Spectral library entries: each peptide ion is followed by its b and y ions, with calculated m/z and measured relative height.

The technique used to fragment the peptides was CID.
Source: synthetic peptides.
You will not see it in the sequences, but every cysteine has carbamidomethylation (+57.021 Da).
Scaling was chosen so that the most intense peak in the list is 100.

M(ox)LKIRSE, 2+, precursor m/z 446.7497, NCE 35
'235.092' '3' <y(2)+>
'252.642' '10' <y(4)++>
'261.127' '17' <b(2)+>
'316.690' '21' <y(5)++>
'329.707' '10' <b(5)++>
'373.232' '17' <y(6)++>
'389.222' '7' <b(3)+>
'391.194' '31' <y(3)+>
'502.306' '10' <b(4)+>
'504.278' '100' <y(4)+>
'632.373' '76' <y(5)+>
'745.457' '7' <y(6)+>

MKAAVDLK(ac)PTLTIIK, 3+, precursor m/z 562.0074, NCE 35
'260.197' '3' <y(2)+>
'393.260' '46' <y(7)++>
'402.217' '1' <b(4)+>
'450.255' '88' <b(8)++>
'474.329' '2' <y(4)+>
'478.313' '9' <y(8)++>
'498.781' '1' <b(9)++>
'501.285' '4' <b(5)+>
'534.855' '5' <y(9)++>
'587.413' '1' <y(5)+>
'592.368' '5' <y(10)++>
'616.312' '3' <b(6)+>
'641.903' '2' <y(11)++>
'712.913' '3' <b(13)++>
'729.396' '7' <b(7)+>
'769.455' '4' <b(14)++>
'785.513' '100' <y(7)+>
'899.502' '19' <b(8)+>
'955.619' '2' <y(8)+>

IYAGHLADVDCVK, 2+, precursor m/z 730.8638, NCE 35
'246.181' '2' <y(2)+>
'277.155' '9' <b(2)+>
'406.212' '26' <y(3)+>
'521.239' '14' <y(4)+>
'528.761' '23' <y(9)++>
'542.272' '35' <b(5)+>
'557.271' '28' <y(10)++>
'592.790' '79' <y(11)++>
'620.307' '53' <y(5)+>
'655.356' '53' <b(6)+>
'674.322' '37' <y(12)++>
'735.334' '5' <y(6)+>
'806.371' '100' <y(7)+>
'841.420' '40' <b(8)+>
'919.455' '74' <y(8)+>
'940.489' '16' <b(9)+>
'1055.516' '30' <b(10)+>
'1056.514' '28' <y(9)+>
'1113.536' '23' <y(10)+>
'1184.573' '30' <y(11)+>
'1215.546' '9' <b(11)+>
'1314.615' '14' <b(12)+>

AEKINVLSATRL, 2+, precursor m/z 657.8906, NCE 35
'201.087' '3' <b(2)+>
'288.203' '5' <y(2)+>
'328.192' '1' <b(6)++>
'329.182' '8' <b(3)+>
'389.251' '8' <y(3)+>
'428.250' '3' <b(8)++>
'442.266' '39' <b(4)+>
'460.288' '16' <y(4)+>
'493.803' '3' <y(9)++>
'547.320' '70' <y(5)+>
'556.309' '11' <b(5)+>
'557.851' '54' <y(10)++>
'592.343' '51' <b(11)++>
'622.372' '10' <y(11)++>
'660.404' '1' <y(6)+>
'759.472' '24' <y(7)+>
'768.461' '25' <b(7)+>
'855.493' '10' <b(8)+>
'873.515' '100' <y(8)+>
'926.531' '5' <b(9)+>
'986.599' '57' <y(9)+>
'1027.578' '5' <b(10)+>
'1114.694' '4' <y(10)+>

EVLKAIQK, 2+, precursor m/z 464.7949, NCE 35
'147.113' '33' <y(1)+>
'229.118' '22' <b(2)+>
'275.171' '22' <y(2)+>
'350.739' '56' <y(6)++>
'388.255' '22' <y(3)+>
'400.274' '44' <y(7)++>
'459.293' '56' <y(4)+>
'587.388' '56' <y(5)+>
'654.419' '22' <b(6)+>
'700.472' '100' <y(6)+>
'782.477' '44' <b(7)+>

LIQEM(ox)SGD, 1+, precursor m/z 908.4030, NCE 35
'278.098' '2' <y(3)+>
'355.234' '5' <b(3)+>
'425.134' '15' <y(4)+>
'484.277' '27' <b(4)+>
'554.176' '34' <y(5)+>
'631.312' '75' <b(5)+>
'682.235' '100' <y(6)+>
'718.344' '62' <b(6)+>
'775.365' '73' <b(7)+>
'795.319' '6' <y(7)+>

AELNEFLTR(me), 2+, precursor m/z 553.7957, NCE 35
'189.135' '8' <y(1)+>
'201.087' '37' <b(2)+>
'290.182' '31' <y(2)+>
'314.171' '19' <b(3)+>
'340.192' '1' <y(5)++>
'397.214' '2' <y(6)++>
'403.266' '30' <y(3)+>
'428.214' '13' <b(4)+>
'453.756' '100' <y(7)++>
'518.277' '6' <y(8)++>
'550.335' '17' <y(4)+>
'679.377' '36' <y(5)+>
'704.325' '9' <b(6)+>
'793.420' '71' <y(6)+>
'817.409' '12' <b(7)+>
'906.504' '78' <y(7)+>
'918.457' '5' <b(8)+>

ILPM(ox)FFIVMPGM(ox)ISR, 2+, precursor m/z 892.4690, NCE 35
'676.345' '28' <y(6)+>
'765.400' '4' <b(6)+>
'779.385' '100' <y(13)++>
'807.385' '19' <y(7)+>
'878.484' '7' <b(7)+>
'906.454' '10' <y(8)+>
'977.553' '11' <b(8)+>
'1019.538' '5' <y(9)+>
'1108.593' '13' <b(9)+>
'1166.606' '3' <y(10)+>
'1313.674' '2' <y(11)+>

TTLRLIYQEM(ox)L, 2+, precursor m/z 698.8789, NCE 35
'279.137' '8' <y(2)+>
'316.187' '1' <b(3)+>
'408.180' '13' <y(3)+>
'431.263' '1' <b(7)++>
'472.288' '10' <b(4)+>
'495.293' '4' <b(8)++>
'536.238' '17' <y(4)+>
'541.289' '3' <y(8)++>
'559.814' '12' <b(9)++>
'585.372' '34' <b(5)+>
'597.831' '21' <y(9)++>
'633.332' '100' <b(10)++>
'648.355' '8' <y(10)++>
'812.386' '6' <y(6)+>
'861.519' '42' <b(7)+>
'925.470' '7' <y(7)+>
'989.578' '31' <b(8)+>
'1081.571' '3' <y(8)+>
'1118.620' '18' <b(9)+>
'1194.655' '4' <y(9)+>
'1265.656' '3' <b(10)+>

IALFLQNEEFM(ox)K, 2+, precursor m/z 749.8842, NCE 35
'294.148' '13' <y(2)+>
'298.213' '19' <b(3)+>
'441.217' '44' <y(3)+>
'445.281' '50' <b(4)+>
'471.205' '1' <y(7)++>
'527.747' '9' <y(8)++>
'558.365' '36' <b(5)+>
'570.259' '47' <y(4)+>
'601.282' '18' <y(9)++>
'657.824' '98' <y(10)++>
'686.424' '43' <b(6)+>
'693.342' '11' <y(11)++>
'699.302' '26' <y(5)+>
'800.466' '9' <b(7)+>
'813.345' '87' <y(6)+>
'929.509' '19' <b(8)+>
'941.403' '100' <y(7)+>
'1054.487' '96' <y(8)+>
'1058.552' '28' <b(9)+>
'1201.556' '61' <y(9)+>
'1205.620' '13' <b(10)+>
'1314.640' '9' <y(10)+>
'1352.656' '20' <b(11)+>
'1385.677' '1' <y(11)+>

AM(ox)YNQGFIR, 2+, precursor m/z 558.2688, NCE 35
'175.119' '7' <y(1)+>
'219.080' '16' <b(2)+>
'288.203' '18' <y(2)+>
'310.679' '7' <y(5)++>
'367.701' '2' <y(6)++>
'382.143' '14' <b(3)+>
'435.271' '16' <y(3)+>
'449.233' '14' <y(7)++>
'492.293' '37' <y(4)+>
'496.186' '9' <b(4)+>
'522.750' '25' <y(8)++>
'620.352' '18' <y(5)+>
'624.245' '14' <b(5)+>
'681.266' '7' <b(6)+>
'734.394' '30' <y(6)+>
'828.334' '5' <b(7)+>
'897.458' '100' <y(7)+>
'941.419' '9' <b(8)+>

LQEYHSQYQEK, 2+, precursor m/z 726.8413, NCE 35
'242.150' '20' <b(2)+>
'276.155' '7' <y(2)+>
'336.161' '2' <b(5)++>
'371.193' '23' <b(3)+>
'379.677' '1' <b(6)++>
'404.214' '9' <y(3)+>
'460.217' '10' <y(7)++>
'525.238' '2' <b(8)++>
'534.256' '9' <b(4)+>
'541.749' '8' <y(8)++>
'567.277' '28' <y(4)+>
'589.267' '5' <b(9)++>
'606.270' '36' <y(9)++>
'653.789' '9' <b(10)++>
'670.299' '10' <y(10)++>
'671.315' '43' <b(5)+>
'695.336' '17' <y(5)+>
'758.347' '11' <b(6)+>
'782.368' '100' <y(6)+>
'886.405' '18' <b(7)+>
'919.427' '94' <y(7)+>
'1049.469' '19' <b(8)+>
'1082.490' '59' <y(8)+>
'1177.527' '24' <b(9)+>
'1211.533' '62' <y(9)+>
'1306.570' '23' <b(10)+>